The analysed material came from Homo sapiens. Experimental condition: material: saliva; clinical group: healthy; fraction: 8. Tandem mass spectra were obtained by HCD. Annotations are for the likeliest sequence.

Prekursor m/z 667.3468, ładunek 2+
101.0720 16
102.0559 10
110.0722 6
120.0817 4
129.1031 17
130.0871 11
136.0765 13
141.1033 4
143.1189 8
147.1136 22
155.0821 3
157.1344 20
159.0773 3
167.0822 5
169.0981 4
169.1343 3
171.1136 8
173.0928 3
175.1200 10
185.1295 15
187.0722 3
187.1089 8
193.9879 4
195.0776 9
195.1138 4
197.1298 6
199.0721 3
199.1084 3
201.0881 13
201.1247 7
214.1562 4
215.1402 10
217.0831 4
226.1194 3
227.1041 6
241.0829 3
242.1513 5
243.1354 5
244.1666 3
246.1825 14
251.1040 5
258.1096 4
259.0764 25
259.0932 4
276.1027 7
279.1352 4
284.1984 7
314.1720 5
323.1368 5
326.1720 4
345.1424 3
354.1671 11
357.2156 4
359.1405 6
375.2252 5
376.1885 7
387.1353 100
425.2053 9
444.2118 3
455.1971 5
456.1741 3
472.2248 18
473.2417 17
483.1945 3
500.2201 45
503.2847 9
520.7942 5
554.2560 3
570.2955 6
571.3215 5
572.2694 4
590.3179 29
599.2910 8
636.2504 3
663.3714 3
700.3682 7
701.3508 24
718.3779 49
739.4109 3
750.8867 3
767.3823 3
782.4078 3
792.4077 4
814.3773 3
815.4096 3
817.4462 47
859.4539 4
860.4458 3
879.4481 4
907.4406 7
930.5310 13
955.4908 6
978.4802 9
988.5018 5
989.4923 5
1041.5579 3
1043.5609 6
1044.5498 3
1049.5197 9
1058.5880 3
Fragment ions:
147.1136 → y_1
246.1825 → y_2
375.2252 → y_3
503.2847 → y_5
590.3179 → y_6
718.3779 → y_7
817.4462 → y_8
930.5310 → y_9
1058.5880 → y_10
276.1027 → b_2
129.1031 → y_1-18
130.0871 → y_1-17
357.2156 → y_3-18
700.3682 → y_7-18
701.3508 → y_7-17
1041.5579 → y_10-17
520.7942 → y_10-18^2
259.0764 → b_2-17
387.1353 → b_3-17
500.2201 → b_4-17
599.2910 → b_5-17
814.3773 → b_7-17
101.0720 → a_1
173.0928 → int AE-28
201.0881 → int AE
214.1562 → int QL-28
242.1513 → int QL
258.1096 → int GAE
345.1424 → int SGAE
102.0559 → E immonium
Peptide: QM(+15.99)QLVQSGAEVK
Chance of being right: 0.99
PTMs: oxidation on M2
Matched intensity: 56%
Backbone bonds with an ion: 9 of 11
Protein: Immunoglobulin heavy variable 1-45 (IGHV1-45, A0A0A0MS14)
Neutral mass: 1332.679 Da
Stretches of unproven order: Q1-M2, G8-A9